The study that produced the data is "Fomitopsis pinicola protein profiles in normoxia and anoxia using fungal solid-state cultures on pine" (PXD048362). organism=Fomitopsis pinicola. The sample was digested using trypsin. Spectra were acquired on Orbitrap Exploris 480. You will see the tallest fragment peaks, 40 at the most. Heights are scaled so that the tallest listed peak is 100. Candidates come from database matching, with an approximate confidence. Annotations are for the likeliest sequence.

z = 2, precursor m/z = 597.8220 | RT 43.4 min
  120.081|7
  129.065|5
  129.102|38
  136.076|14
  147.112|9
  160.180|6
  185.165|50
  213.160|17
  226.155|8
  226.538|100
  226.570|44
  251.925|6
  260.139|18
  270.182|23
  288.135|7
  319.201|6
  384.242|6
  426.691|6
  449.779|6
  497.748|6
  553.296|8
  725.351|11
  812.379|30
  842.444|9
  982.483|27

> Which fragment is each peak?
y1 +K 147.112, y3 +AT 319.201, y5 +YA 553.296, y7 +GD 725.351, y8 +S 812.379, y10 +GL 982.483, b2 +LV 213.160, b3 +G 270.182, y1-H2O 129.102, a2 185.165, immonium Y 136.076

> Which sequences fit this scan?
LVGLSGDYAATK - near certain, 99%

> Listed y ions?
y1, y3, y5, y7, y8 and y10.

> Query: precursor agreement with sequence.
The m/z calculates to 597.8219, so the error is +0.2 ppm.

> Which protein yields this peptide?
Thioredoxin domain-containing protein (FOMPIDRAFT_1133249, S8DNN9, Fomitopsis schrenkii), residues 188 to 199.

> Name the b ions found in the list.
b2 and b3.